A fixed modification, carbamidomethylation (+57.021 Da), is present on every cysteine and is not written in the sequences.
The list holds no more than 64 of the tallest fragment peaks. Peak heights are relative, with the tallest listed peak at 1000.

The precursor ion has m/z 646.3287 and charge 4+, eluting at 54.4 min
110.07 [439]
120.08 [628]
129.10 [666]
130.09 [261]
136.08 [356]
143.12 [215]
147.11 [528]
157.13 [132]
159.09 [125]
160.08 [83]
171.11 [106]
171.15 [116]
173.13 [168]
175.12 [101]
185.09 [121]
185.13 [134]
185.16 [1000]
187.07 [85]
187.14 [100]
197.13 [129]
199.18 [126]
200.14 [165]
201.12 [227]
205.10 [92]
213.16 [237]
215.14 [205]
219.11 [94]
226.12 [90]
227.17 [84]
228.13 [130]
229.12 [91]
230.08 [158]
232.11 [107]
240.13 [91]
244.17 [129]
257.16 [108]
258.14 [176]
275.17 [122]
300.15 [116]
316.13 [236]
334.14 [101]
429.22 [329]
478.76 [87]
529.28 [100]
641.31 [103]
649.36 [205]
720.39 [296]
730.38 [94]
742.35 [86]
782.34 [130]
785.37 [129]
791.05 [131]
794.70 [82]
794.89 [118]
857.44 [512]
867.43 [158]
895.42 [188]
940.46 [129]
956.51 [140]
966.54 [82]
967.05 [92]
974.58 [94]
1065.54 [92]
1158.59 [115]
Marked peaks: 110.07: imm(H) | 120.08: imm(F) | 129.10: y1-H2O | 130.09: y1-NH3 | 143.12: internal GI-CO | 147.11: y1 | 171.11: internal GI | 173.13: internal TV-CO | 185.16: a2 | 187.07: internal EG | 200.14: internal IN-CO | 201.12: internal TV | 205.10: internal FG | 213.16: b2 | 228.13: internal IN | 229.12: internal VE | 257.16: y2-H2O | 258.14: y2-NH3 | 275.17: y2 | 300.15: internal EGL | 429.22: y8^2 | 478.76: y9^2 | 529.28: y10^2 | 649.36: y6 | 720.39: y7 | 730.38: y14^2 | 782.34: b7 | 794.89: y15^2 | 857.44: y8 | 867.43: a8 | 895.42: b8 | 956.51: y9 | 1158.59: y11
Candidate peptides:
1) VINDNFGIVEGLMTTVHATTATQK and a sodium ion in place of a proton (+21.982 Da), position not fixed by the fragments (90%)
Observed mass: 2581.286 Da

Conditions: Recorded for this sample: organism: human gut metagenome; material: feces (ex vivo cultured gut microbiota). The proteins underwent trypsin digestion. Spectra from Orbitrap Exploris 480, fragmentation method HCD.